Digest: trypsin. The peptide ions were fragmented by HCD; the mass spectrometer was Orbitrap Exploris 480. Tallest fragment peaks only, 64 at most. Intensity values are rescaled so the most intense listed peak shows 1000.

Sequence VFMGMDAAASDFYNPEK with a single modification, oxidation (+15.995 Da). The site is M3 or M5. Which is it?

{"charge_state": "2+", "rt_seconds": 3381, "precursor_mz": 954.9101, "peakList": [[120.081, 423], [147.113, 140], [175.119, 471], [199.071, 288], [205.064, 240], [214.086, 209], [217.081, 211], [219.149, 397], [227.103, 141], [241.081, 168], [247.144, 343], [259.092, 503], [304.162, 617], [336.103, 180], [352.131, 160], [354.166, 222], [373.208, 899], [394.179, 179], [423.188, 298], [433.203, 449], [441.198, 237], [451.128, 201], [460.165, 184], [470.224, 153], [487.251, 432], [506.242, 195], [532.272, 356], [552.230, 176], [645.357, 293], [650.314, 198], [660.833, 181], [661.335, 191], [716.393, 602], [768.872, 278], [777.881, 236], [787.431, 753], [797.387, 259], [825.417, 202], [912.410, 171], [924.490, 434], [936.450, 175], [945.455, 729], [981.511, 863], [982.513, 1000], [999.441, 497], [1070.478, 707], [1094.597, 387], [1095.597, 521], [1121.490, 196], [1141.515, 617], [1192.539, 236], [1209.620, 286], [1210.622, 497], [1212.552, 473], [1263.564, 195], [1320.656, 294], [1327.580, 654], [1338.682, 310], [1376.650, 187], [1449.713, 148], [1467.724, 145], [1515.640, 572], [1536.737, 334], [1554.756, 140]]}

So it is M3: VFM[+15.9949]GMDAAASDFYNPEK. Localization to M3 is in line with b(3) at 394.179 and y(14) at 1515.640; localization to M5 is not.

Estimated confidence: 99%
Fragment ions:
  120.08 imm F
  147.11 y(1)
  219.15 a(2)
  247.14 b(2)
  336.10 int. M[+15.9949]GM
  352.13 int. FM[+15.9949]G
  373.21 y(3)
  394.18 b(3)
  451.13 int. M[+15.9949]GMD
  470.22 y(4)-17
  487.25 y(4)
  650.31 y(5)
  797.39 y(6)
  912.41 y(7)
  999.44 y(8)
  1070.48 y(9)
  1141.52 y(10)
  1212.55 y(11)
  1327.58 y(12)
  1515.64 y(14)